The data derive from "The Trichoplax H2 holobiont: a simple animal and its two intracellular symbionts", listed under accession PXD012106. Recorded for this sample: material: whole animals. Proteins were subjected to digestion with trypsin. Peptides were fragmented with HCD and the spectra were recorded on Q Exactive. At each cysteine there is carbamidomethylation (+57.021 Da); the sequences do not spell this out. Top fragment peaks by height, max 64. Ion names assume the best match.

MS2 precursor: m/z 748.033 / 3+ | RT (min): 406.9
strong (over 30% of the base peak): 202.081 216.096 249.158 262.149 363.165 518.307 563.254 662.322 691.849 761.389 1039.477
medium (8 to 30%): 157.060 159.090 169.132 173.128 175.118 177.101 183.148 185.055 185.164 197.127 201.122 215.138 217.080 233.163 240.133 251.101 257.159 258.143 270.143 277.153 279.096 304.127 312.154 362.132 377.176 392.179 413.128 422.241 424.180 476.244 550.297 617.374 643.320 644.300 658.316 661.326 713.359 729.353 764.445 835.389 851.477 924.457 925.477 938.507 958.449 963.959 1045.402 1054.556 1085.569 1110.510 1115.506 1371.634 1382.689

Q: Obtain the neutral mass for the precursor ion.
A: Multiplying (m/z − 1.00728) by 3 gives a neutral mass of 2241.077 Da.

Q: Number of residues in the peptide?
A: It contains 20 residues.

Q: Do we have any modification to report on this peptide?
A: No.

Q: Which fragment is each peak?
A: {"y1": 175.118, "y2": 262.149, "y3": 377.176, "y4": 563.254, "y5": 662.322, "y6": 761.389, "y7": 924.457, "y8": 1039.477, "y9": 1110.510, "y12": 1371.634, "b2": 216.096, "b3": 363.165, "b4": 476.244, "b6": 661.326, "b6-H2O": 643.320, "b6-NH3": 644.300, "internal DY-CO": 251.101, "internal DY": 279.096, "imm. W": 159.090}

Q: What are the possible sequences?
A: {"TNFINAPIGGFADYVVWDSR": 0.99}

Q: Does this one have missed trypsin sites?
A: Count: 0.